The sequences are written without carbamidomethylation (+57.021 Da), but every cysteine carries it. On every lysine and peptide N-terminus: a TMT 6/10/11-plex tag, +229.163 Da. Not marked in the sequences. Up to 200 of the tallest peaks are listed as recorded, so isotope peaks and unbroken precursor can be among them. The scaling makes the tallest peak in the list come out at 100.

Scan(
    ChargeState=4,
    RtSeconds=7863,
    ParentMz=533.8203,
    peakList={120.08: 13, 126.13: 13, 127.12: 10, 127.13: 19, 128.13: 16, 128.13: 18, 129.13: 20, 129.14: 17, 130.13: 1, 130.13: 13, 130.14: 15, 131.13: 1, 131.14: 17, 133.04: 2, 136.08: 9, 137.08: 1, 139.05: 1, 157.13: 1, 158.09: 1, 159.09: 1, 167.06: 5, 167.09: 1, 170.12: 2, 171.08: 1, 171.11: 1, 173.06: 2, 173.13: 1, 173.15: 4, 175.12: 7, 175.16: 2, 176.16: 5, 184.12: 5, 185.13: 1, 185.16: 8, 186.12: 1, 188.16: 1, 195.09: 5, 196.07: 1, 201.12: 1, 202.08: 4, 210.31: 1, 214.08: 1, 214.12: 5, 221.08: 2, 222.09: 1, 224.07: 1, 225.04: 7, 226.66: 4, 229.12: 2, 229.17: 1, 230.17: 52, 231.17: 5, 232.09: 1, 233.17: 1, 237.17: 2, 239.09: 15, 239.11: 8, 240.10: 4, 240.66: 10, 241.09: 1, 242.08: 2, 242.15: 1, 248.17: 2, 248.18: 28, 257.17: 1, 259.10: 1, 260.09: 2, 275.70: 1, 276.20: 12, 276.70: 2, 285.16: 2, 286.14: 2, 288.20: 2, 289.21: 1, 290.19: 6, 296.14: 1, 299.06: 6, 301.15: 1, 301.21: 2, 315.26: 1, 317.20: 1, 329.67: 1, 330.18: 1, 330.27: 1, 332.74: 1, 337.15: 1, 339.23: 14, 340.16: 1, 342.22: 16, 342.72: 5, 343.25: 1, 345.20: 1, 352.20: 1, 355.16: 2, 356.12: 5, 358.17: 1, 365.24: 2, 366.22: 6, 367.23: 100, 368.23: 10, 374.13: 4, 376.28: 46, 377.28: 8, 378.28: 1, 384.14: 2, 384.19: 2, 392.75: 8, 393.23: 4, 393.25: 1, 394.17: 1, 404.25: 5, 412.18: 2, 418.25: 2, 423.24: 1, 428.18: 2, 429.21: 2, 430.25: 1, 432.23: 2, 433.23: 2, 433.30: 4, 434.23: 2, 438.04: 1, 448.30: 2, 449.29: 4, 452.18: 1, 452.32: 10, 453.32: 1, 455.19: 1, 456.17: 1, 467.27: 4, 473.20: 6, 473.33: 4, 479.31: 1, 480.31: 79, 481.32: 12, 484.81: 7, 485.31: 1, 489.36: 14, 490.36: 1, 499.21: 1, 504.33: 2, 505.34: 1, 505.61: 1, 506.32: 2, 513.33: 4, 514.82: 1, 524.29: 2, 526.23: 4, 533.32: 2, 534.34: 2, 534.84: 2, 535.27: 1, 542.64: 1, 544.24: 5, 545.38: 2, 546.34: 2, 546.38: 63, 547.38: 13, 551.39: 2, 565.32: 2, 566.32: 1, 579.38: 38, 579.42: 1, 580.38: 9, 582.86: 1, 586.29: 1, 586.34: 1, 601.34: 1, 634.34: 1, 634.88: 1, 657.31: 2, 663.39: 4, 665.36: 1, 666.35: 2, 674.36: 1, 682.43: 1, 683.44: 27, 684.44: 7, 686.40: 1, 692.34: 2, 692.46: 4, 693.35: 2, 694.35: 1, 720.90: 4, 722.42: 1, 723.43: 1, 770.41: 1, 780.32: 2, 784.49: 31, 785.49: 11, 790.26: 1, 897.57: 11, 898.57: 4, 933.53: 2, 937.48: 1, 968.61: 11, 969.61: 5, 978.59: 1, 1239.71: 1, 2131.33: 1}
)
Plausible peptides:
  HIVIDGSNVAITHGLK: near certain
Mods: only the fixed ones; Chemical formula: C90[13C]8H164N24[15N]2O26; Calculated monoisotopic mass: 2131.2519 Da; Share of listed intensity explained: 74%; From protein: NEDD4-binding protein 1 (N4BP1, O75113); Residues: 619-634; Protein's organism: Homo sapiens
Annotation: 367.23 [b1], 480.31 [b2], 546.38 [y3], 230.17 [intact tag], 376.28 [y1], 579.38 [b3], 784.49 [y5], 683.44 [y4], 129.13 [reporter ion], 127.13 [reporter ion], 128.13 [reporter ion], 129.14 [reporter ion], 131.14 [reporter ion], 128.13 [reporter ion], 342.22 [y4++], 130.14 [reporter ion], 339.23 [a1], 489.36 [y2], 126.13 [reporter ion], 130.13 [reporter ion], 547.38 [y3 13C], 481.32 [b2 13C], 968.61 [y7], 897.57 [y6], 785.49 [y5 13C], 127.12 [reporter ion], 368.23 [b1 13C], 452.32 [a2], 240.66 [b2++], 580.38 [b3 13C], 392.75 [y5++], 239.11 [internal TH], 377.28 [y1 13C], 684.44 [y4 13C], 484.81 [y7++], 290.19 [b3++], 195.09 [internal HG], 969.61 [y7 13C], 404.25 [b5++], 214.12 [internal NV], 231.17 [intact tag 13C], 184.12 [b1++], 342.72 [y4++ 13C], 202.08 [internal SN], 898.57 [y6 13C], 449.29 [y6++], 692.46 [b4], 374.13 [internal DGSN], 720.90 [y12++], 663.39 [y11++], 467.27 [b7-H2O++], 285.16 [internal NVA], 551.39 [a3], 173.06 [internal DG], 933.53 [b7-H2O], 242.08 [internal DGS-H2O], 229.12 [internal ID], 260.09 [internal DGS], 286.14 [internal IDG], 524.29 [b8-H2O++], 186.12 [internal NV-CO], 358.17 [internal GSNV], 259.10 [internal GSN], 185.13 [internal AI], 201.12 [internal ID-CO], 453.32 [a2 13C], 167.09 [internal HG-CO], 490.36 [y2 13C], 301.15 [internal SNV], 485.31 [y7++ 13C], 634.88 [y10++], 423.24 [internal AITH], 586.34 [b15+++], 157.13 [internal AI-CO], 352.20 [internal ITH], 378.28 [y1 13C2], 130.13 [reporter ion], 241.09 [internal GSN-H2O], 296.14 [internal THG], 131.13 [reporter ion], 171.11 [internal VA]

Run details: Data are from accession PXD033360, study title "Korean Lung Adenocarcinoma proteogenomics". organism=Homo sapiens. The sample: material: lung tissue; clinical group: never-smoker lung adenocarcinoma without EGFR or ALK alteration; extract: tryptic peptides, high-pH reversed-phase fraction, global proteome; fraction: 13. Digestion protease: trypsin. Precursors were fragmented using HCD; instrument: Q Exactive.